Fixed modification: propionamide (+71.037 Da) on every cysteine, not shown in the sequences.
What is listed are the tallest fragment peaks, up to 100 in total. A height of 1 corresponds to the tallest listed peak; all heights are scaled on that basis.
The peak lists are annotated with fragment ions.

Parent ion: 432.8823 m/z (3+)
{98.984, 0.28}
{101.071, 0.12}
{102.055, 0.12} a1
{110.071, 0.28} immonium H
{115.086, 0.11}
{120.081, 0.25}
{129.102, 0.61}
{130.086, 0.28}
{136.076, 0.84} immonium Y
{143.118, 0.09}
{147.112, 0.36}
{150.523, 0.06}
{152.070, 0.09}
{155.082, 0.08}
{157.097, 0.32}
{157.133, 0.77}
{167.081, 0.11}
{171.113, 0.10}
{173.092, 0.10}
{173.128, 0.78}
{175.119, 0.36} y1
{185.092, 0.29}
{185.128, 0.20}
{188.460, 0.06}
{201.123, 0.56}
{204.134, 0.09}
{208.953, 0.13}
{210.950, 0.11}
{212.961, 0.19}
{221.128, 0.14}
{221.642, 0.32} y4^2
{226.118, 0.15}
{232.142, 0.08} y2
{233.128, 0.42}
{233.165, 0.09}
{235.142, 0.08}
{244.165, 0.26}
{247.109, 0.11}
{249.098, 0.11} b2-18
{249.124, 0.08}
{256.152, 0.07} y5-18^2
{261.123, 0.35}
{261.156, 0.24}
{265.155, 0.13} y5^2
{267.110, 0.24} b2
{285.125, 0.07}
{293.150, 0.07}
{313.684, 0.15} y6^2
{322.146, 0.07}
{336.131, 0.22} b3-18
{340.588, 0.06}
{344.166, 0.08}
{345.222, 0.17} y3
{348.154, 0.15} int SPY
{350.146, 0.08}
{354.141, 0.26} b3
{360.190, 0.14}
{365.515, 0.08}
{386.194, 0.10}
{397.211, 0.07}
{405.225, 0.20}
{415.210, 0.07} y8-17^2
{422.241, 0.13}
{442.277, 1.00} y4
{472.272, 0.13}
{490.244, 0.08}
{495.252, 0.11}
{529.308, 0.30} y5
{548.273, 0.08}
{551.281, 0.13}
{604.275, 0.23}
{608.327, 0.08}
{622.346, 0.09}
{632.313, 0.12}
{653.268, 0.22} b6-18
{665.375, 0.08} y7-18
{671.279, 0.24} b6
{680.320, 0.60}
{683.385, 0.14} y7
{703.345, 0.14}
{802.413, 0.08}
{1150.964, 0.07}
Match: EHSPYGPSPLGR, secure
Formula: C57H85N17O18
Monoisotopic mass: 1295.6258 Da
Precursor mass error: -0.6 ppm
Intensity explained: 33%
Bonds covered: 9 of 11
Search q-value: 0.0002
Residues the ladder does not order: E1-H2, P4-Y5

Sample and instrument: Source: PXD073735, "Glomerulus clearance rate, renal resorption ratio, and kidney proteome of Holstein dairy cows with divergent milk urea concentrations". Sample source (organism): Bos taurus. Recorded for this sample: strain: German Holstein; material: kidney cortex and medulla; medium: total mixed ration, 15% crude protein. Protease used: trypsin. The data come from Q Exactive HF.